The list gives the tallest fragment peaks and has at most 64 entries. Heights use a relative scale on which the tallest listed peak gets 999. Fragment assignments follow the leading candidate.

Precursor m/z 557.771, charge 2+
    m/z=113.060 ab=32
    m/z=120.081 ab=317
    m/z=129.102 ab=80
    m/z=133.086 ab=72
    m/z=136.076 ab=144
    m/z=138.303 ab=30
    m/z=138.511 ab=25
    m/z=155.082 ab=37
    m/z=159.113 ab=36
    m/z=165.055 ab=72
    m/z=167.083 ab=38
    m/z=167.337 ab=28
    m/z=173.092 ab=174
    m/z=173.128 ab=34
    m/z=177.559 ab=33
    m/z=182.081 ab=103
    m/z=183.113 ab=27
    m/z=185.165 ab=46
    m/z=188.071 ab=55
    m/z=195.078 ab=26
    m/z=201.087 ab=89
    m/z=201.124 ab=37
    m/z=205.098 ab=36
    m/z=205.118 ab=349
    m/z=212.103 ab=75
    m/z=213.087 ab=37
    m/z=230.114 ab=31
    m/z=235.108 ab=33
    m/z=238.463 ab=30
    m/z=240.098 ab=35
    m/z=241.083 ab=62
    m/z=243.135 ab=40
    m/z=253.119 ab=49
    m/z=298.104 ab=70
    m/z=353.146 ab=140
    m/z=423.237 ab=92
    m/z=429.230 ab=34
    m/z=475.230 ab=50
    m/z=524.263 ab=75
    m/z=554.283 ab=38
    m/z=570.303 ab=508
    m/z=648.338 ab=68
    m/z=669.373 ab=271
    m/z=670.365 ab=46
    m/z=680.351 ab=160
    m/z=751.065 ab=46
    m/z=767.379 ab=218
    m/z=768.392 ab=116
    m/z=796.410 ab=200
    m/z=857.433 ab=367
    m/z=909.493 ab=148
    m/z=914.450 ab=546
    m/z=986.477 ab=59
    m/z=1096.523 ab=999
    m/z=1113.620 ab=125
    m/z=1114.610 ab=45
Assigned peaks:
| m/z | ion |
|---|---|
| 182.081 | y1 |
| 524.263 | y3 |
| 680.351 | y5 |
| 767.379 | y6 |
| 914.450 | y7 |
| 201.087 | b2 |
| 173.092 | a2 |
| 120.081 | Imm-F |
| 136.076 | Imm-Y |
Sequence: AEFSGVWRY
Match confidence: highly likely
Molecular formula: C53H71N13O14 | Intensity explained: 27% | Backbone bonds with an ion: 5 of 8 | Observed mass: 1113.527 Da
Likely co-fragmented peptide: QEGMVFTRF (2+), giving y3 423.237, y4 570.303, y5 669.373, y7 857.433, y8 986.477

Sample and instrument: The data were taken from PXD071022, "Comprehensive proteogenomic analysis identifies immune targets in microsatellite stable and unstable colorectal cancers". Taxon: Homo sapiens. Conditions of this sample: material: primary tumor tissue (colon); clinical group: colorectal signet ring cell carcinoma; extract: HLA class I peptides (W6/32 immunoprecipitation). The samples were not digested with a protease. Measured on Orbitrap Ascend.